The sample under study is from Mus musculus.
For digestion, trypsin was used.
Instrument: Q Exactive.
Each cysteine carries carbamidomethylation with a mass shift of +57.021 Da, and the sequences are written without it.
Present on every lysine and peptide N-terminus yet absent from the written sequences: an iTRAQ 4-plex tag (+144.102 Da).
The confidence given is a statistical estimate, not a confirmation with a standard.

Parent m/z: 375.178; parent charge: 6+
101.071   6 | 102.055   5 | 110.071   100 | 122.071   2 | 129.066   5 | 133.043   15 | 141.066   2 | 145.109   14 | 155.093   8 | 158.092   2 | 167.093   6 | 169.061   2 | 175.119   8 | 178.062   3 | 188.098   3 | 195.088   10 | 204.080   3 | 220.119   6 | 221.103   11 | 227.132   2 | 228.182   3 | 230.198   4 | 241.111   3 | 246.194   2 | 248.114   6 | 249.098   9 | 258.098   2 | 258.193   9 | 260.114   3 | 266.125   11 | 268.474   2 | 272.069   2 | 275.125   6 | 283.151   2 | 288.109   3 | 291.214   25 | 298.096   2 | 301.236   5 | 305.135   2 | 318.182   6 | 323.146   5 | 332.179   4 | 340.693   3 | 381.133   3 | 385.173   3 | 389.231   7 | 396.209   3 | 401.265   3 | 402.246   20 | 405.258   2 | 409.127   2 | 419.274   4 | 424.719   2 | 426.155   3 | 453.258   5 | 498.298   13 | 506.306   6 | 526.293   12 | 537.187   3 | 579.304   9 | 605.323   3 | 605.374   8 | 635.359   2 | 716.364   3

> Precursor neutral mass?
Using (m/z − 1.00728) × 6, the mass is 2245.024 Da.

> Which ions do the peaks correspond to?
110.071 [imm. H] | 291.214 [y1] | 402.246 [y2-NH3] | 133.043 [imm. C(cam)] | 145.109 [intact tag] | 498.298 [a3] | 526.293 [b3] | 266.125 [internal HQ] | 195.088 [internal GH] | 579.304 [y3] | 258.193 [b1] | 389.231 [b2] | 167.093 [internal GH-CO] | 275.125 [internal HH] | 101.071 [imm. Q] | 129.066 [internal AG] | 323.146 [internal HQG] | 102.055 [imm. E] | 419.274 [y2] | 230.198 [a1] | 332.179 [b4++] | 426.155 [internal QHC] | 401.265 [y2-H2O] | 716.364 [y4] | 396.209 [b5++] | 424.719 [b6++] | 298.096 [internal HC]

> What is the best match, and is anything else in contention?
#1 LMHHQGECAGHQHCQK, probability 99%

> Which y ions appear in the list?
y1, y2, y3 and y4.

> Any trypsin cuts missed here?
None.

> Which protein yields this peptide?
F-actin-capping protein subunit alpha-3 (Capza3, P70190), residues 43 to 58.